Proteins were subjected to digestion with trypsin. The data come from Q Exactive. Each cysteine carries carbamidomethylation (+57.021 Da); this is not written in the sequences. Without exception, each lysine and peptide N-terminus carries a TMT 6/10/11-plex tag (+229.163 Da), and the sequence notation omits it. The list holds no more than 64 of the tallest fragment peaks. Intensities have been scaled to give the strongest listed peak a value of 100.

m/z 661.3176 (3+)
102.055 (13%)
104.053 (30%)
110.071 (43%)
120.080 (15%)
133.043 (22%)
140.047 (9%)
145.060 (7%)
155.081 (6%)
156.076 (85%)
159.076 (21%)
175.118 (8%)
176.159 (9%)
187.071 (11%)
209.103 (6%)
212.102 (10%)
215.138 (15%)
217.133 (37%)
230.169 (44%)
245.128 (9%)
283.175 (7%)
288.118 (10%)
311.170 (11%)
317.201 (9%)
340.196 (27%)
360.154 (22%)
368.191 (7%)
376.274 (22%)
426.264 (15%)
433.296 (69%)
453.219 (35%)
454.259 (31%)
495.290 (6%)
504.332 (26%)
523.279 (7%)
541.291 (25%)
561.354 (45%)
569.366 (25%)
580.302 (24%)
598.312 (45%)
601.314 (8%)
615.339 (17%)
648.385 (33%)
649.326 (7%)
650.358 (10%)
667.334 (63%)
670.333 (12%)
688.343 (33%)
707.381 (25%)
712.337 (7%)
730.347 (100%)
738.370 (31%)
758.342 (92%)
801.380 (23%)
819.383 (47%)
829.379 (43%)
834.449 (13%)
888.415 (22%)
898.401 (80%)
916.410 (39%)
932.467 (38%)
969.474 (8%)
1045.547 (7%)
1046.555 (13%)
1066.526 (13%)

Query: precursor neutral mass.
1980.931 Da, obtained as 3 × (m/z − 1.00728).

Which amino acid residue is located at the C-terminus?
The residue is histidine (H).

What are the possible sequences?
SHSGCASPFDGPGGVLAH (prob. 99%)

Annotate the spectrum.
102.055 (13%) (unassigned)
104.053 (30%) (unassigned)
110.071 (43%) (imm(H))
120.080 (15%) (imm(F))
133.043 (22%) (imm(C(cam)))
140.047 (9%) (unassigned)
145.060 (7%) (unassigned)
155.081 (6%) (unassigned)
156.076 (85%) (y1)
159.076 (21%) (unassigned)
175.118 (8%) (unassigned)
176.159 (9%) (unassigned)
187.071 (11%) (unassigned)
209.103 (6%) (y2-H2O)
212.102 (10%) (int GPG)
215.138 (15%) (unassigned)
217.133 (37%) (unassigned)
230.169 (44%) (cleaved tag)
245.128 (9%) (unassigned)
283.175 (7%) (unassigned)
288.118 (10%) (unassigned)
311.170 (11%) (int PGGV)
317.201 (9%) (b1)
340.196 (27%) (y3)
360.154 (22%) (int PFD)
368.191 (7%) (unassigned)
376.274 (22%) (unassigned)
426.264 (15%) (a2)
433.296 (69%) (unassigned)
453.219 (35%) (unassigned)
454.259 (31%) (b2)
495.290 (6%) (int PGGVLA)
504.332 (26%) (unassigned)
523.279 (7%) (b3-H2O)
541.291 (25%) (b3)
561.354 (45%) (unassigned)
569.366 (25%) (unassigned)
580.302 (24%) (b4-H2O)
598.312 (45%) (b4)
601.314 (8%) (unassigned)
615.339 (17%) (unassigned)
648.385 (33%) (unassigned)
649.326 (7%) (unassigned)
650.358 (10%) (y7)
667.334 (63%) (unassigned)
670.333 (12%) (unassigned)
688.343 (33%) (unassigned)
707.381 (25%) (y8)
712.337 (7%) (unassigned)
730.347 (100%) (a5)
738.370 (31%) (unassigned)
758.342 (92%) (b5)
801.380 (23%) (a6)
819.383 (47%) (unassigned)
829.379 (43%) (b6)
834.449 (13%) (unassigned)
888.415 (22%) (a7)
898.401 (80%) (b7-H2O)
916.410 (39%) (b7)
932.467 (38%) (unassigned)
969.474 (8%) (y10)
1045.547 (7%) (unassigned)
1046.555 (13%) (unassigned)
1066.526 (13%) (y11)

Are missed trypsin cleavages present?
None were missed.